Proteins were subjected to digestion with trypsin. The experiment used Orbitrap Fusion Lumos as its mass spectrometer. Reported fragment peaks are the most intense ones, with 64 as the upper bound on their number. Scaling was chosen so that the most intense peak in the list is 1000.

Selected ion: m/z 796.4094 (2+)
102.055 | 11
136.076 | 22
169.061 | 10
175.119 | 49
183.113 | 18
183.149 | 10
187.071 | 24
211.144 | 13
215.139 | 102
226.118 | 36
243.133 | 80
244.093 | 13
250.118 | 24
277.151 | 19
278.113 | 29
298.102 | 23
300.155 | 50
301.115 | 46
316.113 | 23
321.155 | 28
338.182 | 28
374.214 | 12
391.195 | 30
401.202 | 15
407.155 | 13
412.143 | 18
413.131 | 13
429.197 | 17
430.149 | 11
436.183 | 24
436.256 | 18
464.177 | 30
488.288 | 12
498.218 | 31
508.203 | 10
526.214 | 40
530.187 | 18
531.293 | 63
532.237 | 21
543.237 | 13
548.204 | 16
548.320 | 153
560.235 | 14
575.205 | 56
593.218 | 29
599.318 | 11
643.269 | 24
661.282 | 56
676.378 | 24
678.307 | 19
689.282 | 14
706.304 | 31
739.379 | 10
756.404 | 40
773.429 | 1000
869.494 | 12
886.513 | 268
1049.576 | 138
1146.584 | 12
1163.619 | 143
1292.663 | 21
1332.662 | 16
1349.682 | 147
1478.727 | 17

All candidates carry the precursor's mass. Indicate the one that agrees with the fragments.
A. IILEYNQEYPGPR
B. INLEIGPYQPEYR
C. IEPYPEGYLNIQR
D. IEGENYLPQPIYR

IEGENYLPQPIYR, choice D.

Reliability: 99%
Annotation:
y1	175.119
y2	338.182
y4	548.320
y5	676.378
y6	773.429
y7	886.513
y8	1049.576
y9	1163.619
y10	1292.663
y11	1349.682
y12	1478.727
b2	243.133
b3	300.155
b4	429.197
b5	543.237
b6	706.304
y2-NH3	321.155
y4-NH3	531.293
y6-NH3	756.404
y7-NH3	869.494
y9-NH3	1146.584
y11-NH3	1332.662
b5-NH3	526.214
b6-NH3	689.282
a2	215.139
a4	401.202
a6	678.307
internal-EG-H2O	169.061
internal-LP-CO	183.149
internal-EG	187.071
internal-LP	211.144
internal-PQ	226.118
internal-EN	244.093
internal-NY-CO	250.118
internal-NY	278.113
internal-EGE-H2O	298.102
internal-GEN	301.115
internal-EGE	316.113
internal-NYL	391.195
internal-ENY	407.155
internal-LPQP	436.256
internal-GENY	464.177
internal-PQPIY	599.318
Imm-E	102.055
Imm-Y	136.076